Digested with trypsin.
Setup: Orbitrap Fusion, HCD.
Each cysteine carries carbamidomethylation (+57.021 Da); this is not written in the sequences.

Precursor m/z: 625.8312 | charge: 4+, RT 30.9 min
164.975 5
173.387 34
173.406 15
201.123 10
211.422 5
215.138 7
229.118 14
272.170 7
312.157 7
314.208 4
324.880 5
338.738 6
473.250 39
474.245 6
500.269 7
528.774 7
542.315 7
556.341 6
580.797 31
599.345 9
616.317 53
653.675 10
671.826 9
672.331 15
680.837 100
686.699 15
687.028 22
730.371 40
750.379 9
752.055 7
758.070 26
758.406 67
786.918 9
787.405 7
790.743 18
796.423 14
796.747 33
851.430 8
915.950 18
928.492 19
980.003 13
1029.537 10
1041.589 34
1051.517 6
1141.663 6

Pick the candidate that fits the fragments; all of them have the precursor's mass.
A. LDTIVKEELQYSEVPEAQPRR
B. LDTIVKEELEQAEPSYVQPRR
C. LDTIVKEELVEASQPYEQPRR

C; LDTIVKEELVEASQPYEQPRR.

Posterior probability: 99%
Peak identities: 201.123 a2, 215.138 int(TI), 229.118 b2, 312.157 b3-H2O, 314.208 int(TIV), 473.250 y7++, 500.269 int(KEEL), 528.774 y8-NH3++, 542.315 b5, 556.341 y4, 580.797 y9++, 616.317 y10++, 653.675 y16+++, 671.826 y11-H2O++, 672.331 y11-NH3++, 680.837 y11++, 686.699 y17+++, 687.028 y17+++ isotope, 730.371 y12++, 758.070 y19+++, 758.406 y19+++ isotope, 786.918 y13++, 796.423 y20+++, 851.430 y14++, 915.950 y15++, 928.492 b8, 980.003 y16++, 1029.537 y17++, 1041.589 b9